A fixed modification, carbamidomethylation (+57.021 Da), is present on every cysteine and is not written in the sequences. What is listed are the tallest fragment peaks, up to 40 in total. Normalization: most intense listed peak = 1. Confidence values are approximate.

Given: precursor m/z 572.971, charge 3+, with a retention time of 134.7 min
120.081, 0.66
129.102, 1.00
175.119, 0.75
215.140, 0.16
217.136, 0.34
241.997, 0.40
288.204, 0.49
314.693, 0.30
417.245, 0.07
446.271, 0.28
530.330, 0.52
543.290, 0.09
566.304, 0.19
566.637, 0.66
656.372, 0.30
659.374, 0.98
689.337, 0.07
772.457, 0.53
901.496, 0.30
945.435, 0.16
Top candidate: RKEEICELELELR 99%
Modifications: only the fixed ones | Chemical formula: C72H125N21O25S | Explained intensity: 51% | Cleavages seen: 9 of 12 | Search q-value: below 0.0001 | Protein: Thiamine triphosphatase (ygiF, Q88CJ4) | Location: 157-169 | Species: Pseudomonas putida | Order taken from the database: R1-E4
Peaks accounted for: y5 (659.374), y1 (175.119), y6 (772.457), y4 (530.330), y2 (288.204), b5 (656.372), y7 (901.496), b7 (945.435), b4 (543.290), y3 (417.245)

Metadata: Species of origin: Pseudomonas putida KT2440. The proteins were cleaved with trypsin. The mass spectrometer was LTQ Orbitrap XL.